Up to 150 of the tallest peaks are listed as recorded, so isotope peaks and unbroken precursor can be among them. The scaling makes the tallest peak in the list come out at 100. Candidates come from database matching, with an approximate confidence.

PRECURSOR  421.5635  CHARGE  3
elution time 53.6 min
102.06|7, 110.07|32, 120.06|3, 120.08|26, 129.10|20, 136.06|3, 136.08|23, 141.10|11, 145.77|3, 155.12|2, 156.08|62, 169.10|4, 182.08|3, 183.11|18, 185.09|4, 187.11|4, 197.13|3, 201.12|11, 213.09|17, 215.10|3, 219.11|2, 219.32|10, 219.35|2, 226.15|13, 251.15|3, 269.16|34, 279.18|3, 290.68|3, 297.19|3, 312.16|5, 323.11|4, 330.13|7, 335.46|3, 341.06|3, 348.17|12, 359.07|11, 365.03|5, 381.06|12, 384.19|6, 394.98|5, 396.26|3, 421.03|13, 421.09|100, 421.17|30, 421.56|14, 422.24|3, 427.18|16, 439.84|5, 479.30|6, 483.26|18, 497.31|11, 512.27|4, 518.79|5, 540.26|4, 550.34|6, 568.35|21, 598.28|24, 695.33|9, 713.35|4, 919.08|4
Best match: APKVTAPDVDLH, probability 0.99
Chemical formula: C56H91N15O18
Theoretical neutral mass: 1261.6667 Da
Precursor mass error: +1.6 ppm
Intensity explained: 54%
Backbone bonds with an ion: 10 of 11
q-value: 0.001
Protein: Neuroblast differentiation-associated protein AHNAK (AHNAK, Q09666)
Protein positions: 4913-4924
Organism: Homo sapiens
Stretches of unproven order: A1-P2
Interpreted peaks: 156.08 y1, 269.16 y2, 110.07 immonium H, 598.28 y5, 568.35 b6, 183.11 int. VT-H2O, 483.26 y4, 213.09 int. PD, 427.18 int. PDVD, 421.56 p+++, 226.15 int. PK, 348.17 y6++, 497.31 b5, 141.10 a2, 201.12 int. VT, 695.33 y6, 330.13 int. DVD, 479.30 b5-H2O, 384.19 y3, 550.34 b6-H2O, 312.16 int. PDV, 169.10 b2, 187.11 int. DV-CO, 185.09 int. PD-CO, 540.26 int. PDVDL, 215.10 int. DV, 396.26 b4, 279.18 b3-H2O, 251.15 y2-H2O, 297.19 b3

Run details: Species sampled: Homo sapiens. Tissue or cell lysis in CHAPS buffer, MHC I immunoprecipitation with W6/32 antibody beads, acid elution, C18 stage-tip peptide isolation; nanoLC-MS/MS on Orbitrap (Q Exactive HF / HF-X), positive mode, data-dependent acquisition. Experimental condition: extract: MHC class I immunoprecipitated peptides. These peptides were analyzed without prior protease digestion.